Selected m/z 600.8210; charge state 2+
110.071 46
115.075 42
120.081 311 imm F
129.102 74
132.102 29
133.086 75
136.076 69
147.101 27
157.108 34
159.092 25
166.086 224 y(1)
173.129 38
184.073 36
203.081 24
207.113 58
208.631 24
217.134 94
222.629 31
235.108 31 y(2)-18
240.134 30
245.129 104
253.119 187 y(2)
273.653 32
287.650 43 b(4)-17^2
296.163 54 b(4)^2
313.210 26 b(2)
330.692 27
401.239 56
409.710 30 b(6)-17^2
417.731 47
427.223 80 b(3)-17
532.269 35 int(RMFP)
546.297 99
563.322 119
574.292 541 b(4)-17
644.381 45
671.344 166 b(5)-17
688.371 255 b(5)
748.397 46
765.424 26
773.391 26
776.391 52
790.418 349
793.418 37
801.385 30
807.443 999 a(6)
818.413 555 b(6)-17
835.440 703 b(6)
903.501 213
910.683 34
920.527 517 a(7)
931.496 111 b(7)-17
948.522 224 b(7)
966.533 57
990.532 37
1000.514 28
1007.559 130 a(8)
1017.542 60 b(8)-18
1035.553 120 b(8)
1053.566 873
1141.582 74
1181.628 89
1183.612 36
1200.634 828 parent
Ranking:
1. RRMFPFLSF, firm
Precursor error: +0.1 ppm; Cleavages seen: 6 of 8; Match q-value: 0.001; Neutral mass: 1199.627 Da

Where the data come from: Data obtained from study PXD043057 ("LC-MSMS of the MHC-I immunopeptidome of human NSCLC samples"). The sample originates from Homo sapiens. The sample: material: lung tumor tissue; clinical group: non-small cell lung carcinoma; extract: MHC class I immunoprecipitation (W6/32), eluted peptides. Measurement was carried out with no protease digestion. Acquisition was done on orbitrap.